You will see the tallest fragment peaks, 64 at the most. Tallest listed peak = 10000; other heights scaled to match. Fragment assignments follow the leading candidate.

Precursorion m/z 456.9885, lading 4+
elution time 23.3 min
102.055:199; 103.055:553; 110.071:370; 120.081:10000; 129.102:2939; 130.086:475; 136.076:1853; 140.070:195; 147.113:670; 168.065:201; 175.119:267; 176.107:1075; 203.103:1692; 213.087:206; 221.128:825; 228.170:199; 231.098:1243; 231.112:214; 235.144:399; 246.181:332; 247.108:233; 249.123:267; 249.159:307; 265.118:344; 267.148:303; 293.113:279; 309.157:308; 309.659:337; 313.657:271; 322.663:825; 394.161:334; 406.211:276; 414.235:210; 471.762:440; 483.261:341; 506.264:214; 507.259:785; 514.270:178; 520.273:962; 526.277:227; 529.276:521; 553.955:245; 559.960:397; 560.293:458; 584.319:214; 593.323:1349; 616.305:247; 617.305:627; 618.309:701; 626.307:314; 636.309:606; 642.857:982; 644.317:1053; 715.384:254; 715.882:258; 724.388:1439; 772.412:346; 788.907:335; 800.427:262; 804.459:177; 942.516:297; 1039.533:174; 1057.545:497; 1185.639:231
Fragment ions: 120.08 [immonium F], 129.10 [y1-H2O], 136.08 [immonium Y], 203.10 [internal TE-CO], 724.39 [y12 2+], 593.32 [y10 2+], 231.10 [internal TE], 644.32 [y5], 642.86 [y11 2+], 520.27 [y9-H2O 2+], 221.13 [a2], 322.66 [y5 2+], 507.26 [y4], 147.11 [y1], 529.28 [y9 2+], 1057.55 [y9], 130.09 [y1-NH3], 560.29 [y14 3+ iso1], 471.76 [y8 2+], 559.96 [y14 3+], 110.07 [immonium H], 772.41 [y6], 265.12 [internal EY-CO], 483.26 [y12 3+], 788.91 [y13 2+], 394.16 [internal TEY], 246.18 [y2], 626.31 [y5-H2O], 942.52 [y8], 293.11 [internal EY], 406.21 [y3], 313.66 [y5-H2O 2+], 249.12 [b2], 715.88 [y12-NH3 2+], 715.38 [y12-H2O 2+], 1185.64 [y10], 526.28 [y13 3+], 231.11 [b2-H2O], 584.32 [y10-H2O 2+], 506.26 [internal YVKD], 414.24 [internal KDGL], 213.09 [internal TE-H2O], 102.06 [immonium E], 228.17 [y2-H2O], 1039.53 [y9-H2O]
Peptide call: FTEYVKDGLKHTC[+57.0215]VK
Conf.: 99%
Could also be: none
Modifications: carbamidomethylation on C13
Formula: C82H129N21O24S
Monoisotopic mass: 1823.9240 Da
Backbone bonds with an ion: 13 of 14
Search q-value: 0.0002
Source protein: Mitochondrial import inner membrane translocase subunit Tim21 (TIMM21, Q9BVV7)
Organism: Homo sapiens
Precursor neutral mass: 1823.925 Da

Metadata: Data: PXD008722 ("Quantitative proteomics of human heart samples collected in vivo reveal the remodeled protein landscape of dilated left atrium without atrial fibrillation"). Sample from Homo sapiens. The digesting enzyme was trypsin. The instrument was Q Exactive, and the fragmentation method was HCD.